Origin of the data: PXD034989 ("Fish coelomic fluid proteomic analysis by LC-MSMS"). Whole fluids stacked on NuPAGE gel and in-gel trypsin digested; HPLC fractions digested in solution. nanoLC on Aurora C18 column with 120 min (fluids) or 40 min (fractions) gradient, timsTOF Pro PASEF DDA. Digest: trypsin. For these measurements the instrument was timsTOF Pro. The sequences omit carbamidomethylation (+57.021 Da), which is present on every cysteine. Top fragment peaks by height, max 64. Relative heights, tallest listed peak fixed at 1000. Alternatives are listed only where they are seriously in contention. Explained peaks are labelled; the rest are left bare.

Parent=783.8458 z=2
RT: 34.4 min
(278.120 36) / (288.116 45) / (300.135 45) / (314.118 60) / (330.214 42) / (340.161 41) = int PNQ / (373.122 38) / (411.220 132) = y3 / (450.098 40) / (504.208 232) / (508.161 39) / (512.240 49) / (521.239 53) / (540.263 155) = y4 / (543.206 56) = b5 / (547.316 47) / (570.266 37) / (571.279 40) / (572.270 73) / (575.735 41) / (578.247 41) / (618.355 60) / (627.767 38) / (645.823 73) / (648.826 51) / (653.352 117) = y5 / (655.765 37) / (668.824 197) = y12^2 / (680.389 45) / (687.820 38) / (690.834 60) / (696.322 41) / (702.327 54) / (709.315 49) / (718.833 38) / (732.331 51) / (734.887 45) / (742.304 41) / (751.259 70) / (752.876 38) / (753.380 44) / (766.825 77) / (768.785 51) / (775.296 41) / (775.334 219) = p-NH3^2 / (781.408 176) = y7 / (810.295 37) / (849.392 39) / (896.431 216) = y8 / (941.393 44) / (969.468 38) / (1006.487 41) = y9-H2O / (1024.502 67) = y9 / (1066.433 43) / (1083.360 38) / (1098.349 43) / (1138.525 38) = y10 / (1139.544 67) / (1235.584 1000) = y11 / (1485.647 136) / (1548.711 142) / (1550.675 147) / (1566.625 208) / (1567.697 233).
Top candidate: DDTPNQDGAIETYK
Match confidence: 0.99
Next best: none close
Calculated mass: 1565.6845 Da
Precursor mass error: -4.8 ppm
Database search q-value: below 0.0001
Protein: Complement C3-like (LOC113097363, A0A6P6PBH0)
Protein positions: 1352-1365
Observed mass: 1565.677 Da